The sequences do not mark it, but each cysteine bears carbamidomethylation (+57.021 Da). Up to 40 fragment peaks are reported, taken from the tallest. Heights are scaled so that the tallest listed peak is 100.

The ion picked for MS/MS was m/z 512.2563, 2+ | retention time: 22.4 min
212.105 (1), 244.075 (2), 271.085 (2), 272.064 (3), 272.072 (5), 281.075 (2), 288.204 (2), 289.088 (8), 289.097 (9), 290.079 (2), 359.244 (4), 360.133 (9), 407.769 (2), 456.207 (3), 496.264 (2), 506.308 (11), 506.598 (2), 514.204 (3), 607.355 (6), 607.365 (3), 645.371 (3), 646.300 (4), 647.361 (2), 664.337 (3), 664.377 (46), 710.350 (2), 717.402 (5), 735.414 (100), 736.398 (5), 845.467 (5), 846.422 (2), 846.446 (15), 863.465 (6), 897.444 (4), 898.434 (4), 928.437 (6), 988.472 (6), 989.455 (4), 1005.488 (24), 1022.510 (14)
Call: CQAGTFALR
ID confidence: confident
Also possible: -
PTMs: only the fixed ones; Molecular formula: C43H70N14O13S; Error: +1.3 ppm; Backbone bonds with an ion: 7 of 8; Protein's organism: Mus musculus; Observed mass: 1022.498 Da; Residues the ladder does not order: L8-R9
Ion assignments: 735.414 is y(7), 664.377 is y(6), 846.446 is y(8)-NH3, 506.308 is y(4), 289.097 is b(2), 360.133 is b(3), 863.465 is y(8), 607.355 is y(5), 845.467 is y(8)-H2O, 717.402 is y(7)-H2O, 272.072 is b(2)-NH3, 359.244 is y(3), 271.085 is b(2)-H2O, 288.204 is y(2)

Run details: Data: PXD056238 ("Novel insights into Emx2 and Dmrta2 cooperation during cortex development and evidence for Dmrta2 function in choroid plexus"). The sample was taken from Mus musculus. RIME immunoprecipitation, on-filter (FASP) digestion with trypsin, nanoUHPLC C18 column 75 um x 25 cm, 200 nl/min, timsTOF Pro PASEF acquisition. Digestion of the proteins employed trypsin. MS used: timsTOF Pro.